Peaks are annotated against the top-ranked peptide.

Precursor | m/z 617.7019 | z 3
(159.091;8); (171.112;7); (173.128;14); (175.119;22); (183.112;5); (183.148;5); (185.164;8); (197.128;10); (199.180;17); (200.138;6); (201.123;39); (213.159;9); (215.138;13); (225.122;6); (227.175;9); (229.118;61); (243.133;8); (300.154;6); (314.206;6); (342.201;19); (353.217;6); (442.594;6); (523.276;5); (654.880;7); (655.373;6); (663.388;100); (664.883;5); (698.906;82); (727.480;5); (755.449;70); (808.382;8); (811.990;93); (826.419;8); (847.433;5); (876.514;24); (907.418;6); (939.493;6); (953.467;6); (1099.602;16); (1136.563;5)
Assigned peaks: y1+ at 175.12; y6+ at 727.48; y11++ at 663.39; y12++ at 698.91; y13++ at 755.45; y14++ at 811.99; y15++ at 876.51; b2+ at 229.12; b3+ at 342.20; y11-NH3++ at 654.88; a2+ at 201.12; a3+ at 314.21; internal-VL-CO at 185.16; internal-PV at 197.13; internal-LL-CO at 199.18; internal-VL at 213.16; internal-EL-CO at 215.14; internal-EL-H2O at 225.12; internal-LL at 227.18; internal-EL at 243.13
Match: VELLAPVMRDQVVLIR (confidence 90%)
Modifications: none; Molecular formula: C83H147N23O22S; Theoretical neutral mass: 1850.0812 Da; Bond coverage: 7 of 15; Precursor neutral mass: 1850.084 Da; Order not shown by the fragments: P6-D10, Q11-I15

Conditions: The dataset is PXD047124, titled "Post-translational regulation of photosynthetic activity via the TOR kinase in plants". Sample organism: Nicotiana benthamiana. Sample conditions: material: leaf; treatment: vehicle (DMSO). Proteins were subjected to digestion with trypsin. These are HCD spectra acquired on Q Exactive.